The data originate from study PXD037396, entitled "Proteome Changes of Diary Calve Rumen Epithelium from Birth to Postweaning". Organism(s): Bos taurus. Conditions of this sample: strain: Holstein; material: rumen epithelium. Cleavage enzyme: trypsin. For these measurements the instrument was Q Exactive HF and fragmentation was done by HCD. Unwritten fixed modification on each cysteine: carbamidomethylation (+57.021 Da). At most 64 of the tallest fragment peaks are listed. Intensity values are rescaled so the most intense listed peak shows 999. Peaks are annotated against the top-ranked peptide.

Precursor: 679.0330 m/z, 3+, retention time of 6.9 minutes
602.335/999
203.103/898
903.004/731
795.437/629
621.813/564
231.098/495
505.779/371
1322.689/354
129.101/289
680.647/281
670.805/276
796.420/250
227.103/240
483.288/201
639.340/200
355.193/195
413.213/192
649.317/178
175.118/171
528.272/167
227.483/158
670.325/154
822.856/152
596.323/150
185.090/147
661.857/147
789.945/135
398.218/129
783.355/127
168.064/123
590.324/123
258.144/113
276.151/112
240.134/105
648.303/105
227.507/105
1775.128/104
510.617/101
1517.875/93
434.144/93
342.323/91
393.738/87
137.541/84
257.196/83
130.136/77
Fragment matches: 276.15 is y2 | 413.21 is y3 | 795.44 is y7 | 398.22 is y7^2 | 505.78 is y9^2 | 1322.69 is y12 | 661.86 is y12^2 | 789.95 is y14^2 | 903.00 is y16^2 | 602.34 is y16^3 | 231.10 is b2 | 129.10 is y1-18 | 258.14 is y2-18 | 203.10 is a2 | 185.09 is PS internal | 227.10 is EP internal | 257.20 is KK internal | 355.19 is PEK internal | 483.29 is PEKK internal | 528.27 is PQSSK internal
Suggested sequence: TEPEKKPQSSKPSVVHEK
How sure: probable
PTMs: none | Chemical formula: C88H147N25O30 | Precursor error: +1.3 ppm | Share of listed intensity explained: 63% | Cleavages seen: 7 of 17 | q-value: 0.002 | Observed mass: 2034.077 Da | Order not shown by the fragments: T1-E2, P3-E4, P7-S9, S10-K11, P12-V15, E17-K18